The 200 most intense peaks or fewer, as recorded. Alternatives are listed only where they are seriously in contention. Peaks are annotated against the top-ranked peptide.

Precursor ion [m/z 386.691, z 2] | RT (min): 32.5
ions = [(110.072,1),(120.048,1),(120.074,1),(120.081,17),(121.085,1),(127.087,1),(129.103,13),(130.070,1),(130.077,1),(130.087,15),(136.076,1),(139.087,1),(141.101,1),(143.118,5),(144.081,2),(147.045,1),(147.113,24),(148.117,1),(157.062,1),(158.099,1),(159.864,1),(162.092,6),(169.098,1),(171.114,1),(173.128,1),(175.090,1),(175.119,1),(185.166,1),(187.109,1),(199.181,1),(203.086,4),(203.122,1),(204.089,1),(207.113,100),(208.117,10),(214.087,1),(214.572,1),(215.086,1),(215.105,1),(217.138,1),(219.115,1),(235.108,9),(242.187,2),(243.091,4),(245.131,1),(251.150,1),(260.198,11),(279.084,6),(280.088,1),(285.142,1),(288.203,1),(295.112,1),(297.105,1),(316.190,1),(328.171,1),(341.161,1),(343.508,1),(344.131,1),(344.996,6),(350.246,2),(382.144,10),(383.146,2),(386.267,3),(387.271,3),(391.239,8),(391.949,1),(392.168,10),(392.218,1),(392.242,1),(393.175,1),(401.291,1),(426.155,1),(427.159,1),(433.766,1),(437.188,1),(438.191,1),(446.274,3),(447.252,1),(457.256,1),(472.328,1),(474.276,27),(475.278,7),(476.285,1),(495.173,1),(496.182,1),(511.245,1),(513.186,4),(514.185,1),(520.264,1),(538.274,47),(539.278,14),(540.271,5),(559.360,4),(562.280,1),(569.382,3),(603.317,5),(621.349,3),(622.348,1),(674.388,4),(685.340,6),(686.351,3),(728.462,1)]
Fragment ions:
* 147.113 = y1
* 260.198 = y2
* 391.239 = y3
* 538.274 = y4
* 685.340 = y5
* 235.108 = b2
* 382.144 = b3
* 513.186 = b4
* 129.103 = y1-H2O
* 130.087 = y1-NH3
* 242.187 = y2-H2O
* 474.276 = y4-CH4SO
* 520.264 = y4-H2O
* 621.349 = y5-CH4SO
* 495.173 = b4-H2O
* 207.113 = a2
* 217.138 = ML-CO internal
* 245.131 = ML internal
* 279.084 = M[Oxidation]M internal
* 295.112 = FM[Oxidation] internal
* 392.168 = M[Oxidation]ML internal
* 426.155 = FM[Oxidation]M internal
* 120.081 = imm(F)
* 121.085 = imm(F) 13C
* 148.117 = y1 13C
* 208.117 = a2 13C
* 280.088 = M[Oxidation]M internal 13C
* 383.146 = b3 13C
* 393.175 = M[Oxidation]ML internal 13C
* 475.278 = y4-CH4SO 13C
* 476.285 = y4-CH4SO 13C2
* 514.185 = b4 13C
* 539.278 = y4 13C
* 622.348 = y5-CH4SO 13C
Suggested sequence: SFM[Oxidation]MLK
Reliability: about even, 50%
Runners-up: SFM[Oxidation]MIK, about even, 50%
Precursor neutral mass: 771.367 Da

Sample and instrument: The analysed material came from Homo sapiens. The protein sample was treated with trypsin for digestion. The data were collected using HCD fragmentation.